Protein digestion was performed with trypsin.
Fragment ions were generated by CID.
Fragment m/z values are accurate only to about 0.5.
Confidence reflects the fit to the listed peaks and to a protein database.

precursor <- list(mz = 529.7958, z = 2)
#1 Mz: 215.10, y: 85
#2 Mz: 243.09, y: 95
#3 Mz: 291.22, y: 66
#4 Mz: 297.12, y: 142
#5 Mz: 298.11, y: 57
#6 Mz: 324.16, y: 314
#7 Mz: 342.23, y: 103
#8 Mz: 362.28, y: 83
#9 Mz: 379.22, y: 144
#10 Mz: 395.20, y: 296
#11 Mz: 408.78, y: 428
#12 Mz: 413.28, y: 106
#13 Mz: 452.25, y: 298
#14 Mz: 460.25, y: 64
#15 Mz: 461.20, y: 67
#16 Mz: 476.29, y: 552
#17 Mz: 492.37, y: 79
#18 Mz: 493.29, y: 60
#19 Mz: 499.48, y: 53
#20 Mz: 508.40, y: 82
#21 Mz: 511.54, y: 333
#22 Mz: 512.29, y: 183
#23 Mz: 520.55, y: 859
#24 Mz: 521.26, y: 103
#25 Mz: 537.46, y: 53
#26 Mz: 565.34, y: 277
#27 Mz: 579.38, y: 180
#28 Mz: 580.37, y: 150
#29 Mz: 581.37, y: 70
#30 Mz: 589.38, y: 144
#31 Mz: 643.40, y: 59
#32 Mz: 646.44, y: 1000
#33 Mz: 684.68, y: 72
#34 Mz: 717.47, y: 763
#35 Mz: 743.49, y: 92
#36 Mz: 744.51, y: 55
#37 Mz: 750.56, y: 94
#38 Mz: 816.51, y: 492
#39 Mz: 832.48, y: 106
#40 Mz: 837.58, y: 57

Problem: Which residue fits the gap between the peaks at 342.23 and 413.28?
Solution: The gap is 71.05, which matches alanine (A), residue mass 71.04.

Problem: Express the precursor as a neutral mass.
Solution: 1057.577 Da; that is (m/z − 1.00728) times 2.

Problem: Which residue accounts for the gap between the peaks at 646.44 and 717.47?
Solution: It works out to 71.03, which fits alanine (A) (residue mass 71.04).

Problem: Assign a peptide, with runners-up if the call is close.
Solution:
  EIVAGLNASGK [almost certain]

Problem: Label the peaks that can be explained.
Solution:
ion	m/z
y(7)	646.44
prec-H2O++	520.55
y(8)	717.47
y(5)	476.29
y(9)	816.51
y(9)++	408.78
b(3)-H2O or y(7)++	324.16
b(5)-H2O	452.25
b(4)-H2O	395.20
b(6)-H2O	565.34
y(6)	589.38
b(4)	413.28
b(3)	342.23
b(2)	243.09
a(2)	215.10
y(4)	362.28
y(3)	291.22
b(9)-H2O	837.58

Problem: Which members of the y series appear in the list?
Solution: y3, y4, y5, y6, y7, y8 and y9.

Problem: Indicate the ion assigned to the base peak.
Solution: That's y(7) at m/z 646.44, in other words the last 7 residues (GLNASGK), charge 1+.

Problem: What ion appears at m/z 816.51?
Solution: What appears at m/z 816.51 is y(9), namely the last 9 residues (VAGLNASGK), charge 1+.

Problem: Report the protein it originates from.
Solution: L-arabinose isomerase (araA, A0A1M5V5I3, Butyrivibrio fibrisolvens), residues 33 to 43.